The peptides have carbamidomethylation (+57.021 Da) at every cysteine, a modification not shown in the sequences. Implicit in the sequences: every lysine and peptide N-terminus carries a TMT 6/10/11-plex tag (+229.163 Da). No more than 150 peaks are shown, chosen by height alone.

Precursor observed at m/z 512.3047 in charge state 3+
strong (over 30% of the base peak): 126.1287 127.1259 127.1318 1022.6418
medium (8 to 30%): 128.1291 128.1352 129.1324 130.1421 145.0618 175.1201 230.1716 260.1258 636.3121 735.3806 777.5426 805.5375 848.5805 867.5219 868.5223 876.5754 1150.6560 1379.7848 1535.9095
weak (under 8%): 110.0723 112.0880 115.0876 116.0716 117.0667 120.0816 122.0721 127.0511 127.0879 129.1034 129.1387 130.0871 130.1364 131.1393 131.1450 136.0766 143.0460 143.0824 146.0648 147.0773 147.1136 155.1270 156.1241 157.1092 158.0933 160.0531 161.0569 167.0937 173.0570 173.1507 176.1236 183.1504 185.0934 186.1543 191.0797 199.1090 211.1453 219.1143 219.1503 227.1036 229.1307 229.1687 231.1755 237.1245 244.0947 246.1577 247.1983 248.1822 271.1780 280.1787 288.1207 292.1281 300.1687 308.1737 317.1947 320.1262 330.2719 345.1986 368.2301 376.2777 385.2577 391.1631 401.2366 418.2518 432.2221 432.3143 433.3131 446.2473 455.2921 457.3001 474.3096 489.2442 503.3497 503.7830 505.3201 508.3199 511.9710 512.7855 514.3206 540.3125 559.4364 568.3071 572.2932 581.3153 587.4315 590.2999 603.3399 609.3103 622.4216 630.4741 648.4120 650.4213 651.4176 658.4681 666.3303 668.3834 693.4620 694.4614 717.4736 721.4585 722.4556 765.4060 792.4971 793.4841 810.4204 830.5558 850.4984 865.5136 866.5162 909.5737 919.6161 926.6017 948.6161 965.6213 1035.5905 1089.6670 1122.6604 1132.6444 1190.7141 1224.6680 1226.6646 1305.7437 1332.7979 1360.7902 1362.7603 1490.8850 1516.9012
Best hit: DTYPSKPIR
Posterior probability: 65%
Fragment assignments: R-NH3 immonium = 112.0880; reporter = 126.1287; reporter = 127.1259; reporter = 127.1318; reporter = 128.1291; reporter = 128.1352; reporter = 129.1324; reporter = 129.1387; reporter = 130.1364; reporter = 130.1421; reporter = 131.1393; reporter = 131.1450; Y immonium = 136.0766; y1-H2O = 157.1092; y1-NH3 = 158.0933; y1 = 175.1201; y1 13C = 176.1236; tag ion = 230.1716; tag ion 13C = 231.1755; y2-NH3 = 271.1780; b1 = 345.1986; y3-NH3 = 368.2301; y3 = 385.2577; a2 = 418.2518; b2 = 446.2473; y6-NH3^2+ = 455.2921; a3 = 581.3153; b3 = 609.3103; y6-NH3 = 909.5737; y6 = 926.6017; y7 = 1089.6670; a6 = 1122.6604; b6-H2O = 1132.6444; b6 = 1150.6560; y8 = 1190.7141; a8 = 1332.7979; b8 = 1360.7902

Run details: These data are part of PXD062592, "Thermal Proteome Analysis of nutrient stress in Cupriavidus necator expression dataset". organism=Cupriavidus necator H16. Recorded for this sample: strain: H16; material: cells. Proteins were cut into peptides with trypsin. The experiment used Q Exactive as its mass spectrometer. Charge deconvolution was applied to those fragments whose charge was readable.